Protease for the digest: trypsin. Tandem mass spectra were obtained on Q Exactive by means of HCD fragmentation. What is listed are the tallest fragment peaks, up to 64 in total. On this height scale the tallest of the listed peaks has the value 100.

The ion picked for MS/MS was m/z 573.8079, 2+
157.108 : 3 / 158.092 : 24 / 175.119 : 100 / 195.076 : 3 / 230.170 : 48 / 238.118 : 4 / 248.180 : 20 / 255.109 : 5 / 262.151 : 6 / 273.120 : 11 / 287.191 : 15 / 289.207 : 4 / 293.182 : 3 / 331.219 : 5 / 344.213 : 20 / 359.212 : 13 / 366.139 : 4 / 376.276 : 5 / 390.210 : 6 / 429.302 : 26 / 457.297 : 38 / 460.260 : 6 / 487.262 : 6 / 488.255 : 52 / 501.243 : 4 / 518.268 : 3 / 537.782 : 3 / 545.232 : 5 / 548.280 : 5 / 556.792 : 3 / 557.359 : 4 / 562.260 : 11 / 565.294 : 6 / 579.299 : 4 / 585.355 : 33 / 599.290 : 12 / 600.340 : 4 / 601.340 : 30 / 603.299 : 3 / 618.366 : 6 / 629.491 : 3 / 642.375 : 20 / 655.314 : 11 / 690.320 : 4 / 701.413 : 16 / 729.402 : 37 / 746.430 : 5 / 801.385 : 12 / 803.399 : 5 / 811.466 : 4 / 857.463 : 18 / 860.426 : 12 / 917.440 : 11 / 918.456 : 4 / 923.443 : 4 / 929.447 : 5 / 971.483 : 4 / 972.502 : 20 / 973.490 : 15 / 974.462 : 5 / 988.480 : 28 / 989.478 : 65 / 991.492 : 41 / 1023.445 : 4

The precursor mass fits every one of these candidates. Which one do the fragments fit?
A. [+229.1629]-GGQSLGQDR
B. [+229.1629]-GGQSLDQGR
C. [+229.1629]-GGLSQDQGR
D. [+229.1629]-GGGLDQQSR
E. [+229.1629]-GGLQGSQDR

Candidate E, [+229.1629]-GGLQGSQDR.

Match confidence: almost certain
Annotation: 175.12 = y1 +R | 562.26 = y5 | 690.32 = y6 +Q | 803.40 = y7 +L | 860.43 = y8 +G | 287.19 = b1 +[+229.1629]-G | 344.21 = b2 +G | 457.30 = b3 +L | 585.36 = b4 +Q | 642.38 = b5 +G | 729.40 = b6 +S | 857.46 = b7 +Q | 972.50 = b8 +D | 157.11 = y1-H2O | 158.09 = y1-NH3 | 273.12 = y2-NH3 | 545.23 = y5-NH3 | 429.30 = a3 | 557.36 = a4 | 701.41 = a6 | 565.29 = parent-NH3^2+ | 230.17 = tag ion